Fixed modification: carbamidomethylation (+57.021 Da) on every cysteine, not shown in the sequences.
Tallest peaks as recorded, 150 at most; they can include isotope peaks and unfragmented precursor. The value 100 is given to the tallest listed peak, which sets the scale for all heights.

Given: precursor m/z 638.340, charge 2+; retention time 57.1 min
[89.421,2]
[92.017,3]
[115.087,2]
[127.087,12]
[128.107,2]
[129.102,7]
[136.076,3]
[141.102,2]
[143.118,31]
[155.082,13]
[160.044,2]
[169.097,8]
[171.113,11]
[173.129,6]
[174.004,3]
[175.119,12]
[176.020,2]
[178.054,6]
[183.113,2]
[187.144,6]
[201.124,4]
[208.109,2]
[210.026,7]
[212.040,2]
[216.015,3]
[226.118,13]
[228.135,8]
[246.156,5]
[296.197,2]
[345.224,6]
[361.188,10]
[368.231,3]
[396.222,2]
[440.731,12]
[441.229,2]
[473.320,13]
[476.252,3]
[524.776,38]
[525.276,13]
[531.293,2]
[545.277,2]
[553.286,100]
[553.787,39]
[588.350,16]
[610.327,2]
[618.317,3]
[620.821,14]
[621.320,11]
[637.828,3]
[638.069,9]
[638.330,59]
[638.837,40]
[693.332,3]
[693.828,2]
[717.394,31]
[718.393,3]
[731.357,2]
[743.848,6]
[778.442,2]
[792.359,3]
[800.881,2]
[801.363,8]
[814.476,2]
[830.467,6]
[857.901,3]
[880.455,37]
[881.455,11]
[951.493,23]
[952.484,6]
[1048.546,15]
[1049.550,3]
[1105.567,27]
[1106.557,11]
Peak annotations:
127.09 GP-CO internal
136.08 imm Y
141.10 PA-CO internal
143.12 a2
155.08 GP internal
169.10 PA internal
171.11 b2
175.12 y1
226.12 GPA internal
228.14 b3
246.16 y2
345.22 y3
368.23 a5
396.22 b5
440.73 y7^2
441.23 y7^2 iso1
473.32 y4
476.25 y8^2
524.78 y9^2
525.28 y9^2 iso1
553.29 y10^2
553.79 y10^2 iso1
588.35 y5
717.39 y6
718.39 y6 iso1
880.46 y7
881.46 y7 iso1
951.49 y8
1048.55 y9
1049.55 y9 iso1
1105.57 y10
Proposed sequence: GIGPAYEDKVAR
Probability: 99%
Could also be: none
PTMs: none | Share of listed intensity explained: 65% | Source protein: Adenylosuccinate synthetase (purA, Q9HUM6) | Position in protein: 133-144 | Species: Pseudomonas aeruginosa | Precursor neutral mass: 1274.665 Da | Order taken from the database: G1-I2

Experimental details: The specimen is from Pseudomonas aeruginosa PAO1. The study asks how Pseudomonas aeruginosa changes its proteome when it senses siderophores made by other microbes (xenosiderophores). PAO1 was grown under iron starvation with or without different xenosiderophores, and cell lysates were analysed by shotgun proteomics in biological triplicates. Sample conditions: strain: PAO1; material: cell lysate; medium: iron-starvation medium. Proteolysis: trypsin. The experiment used Q Exactive as its mass spectrometer.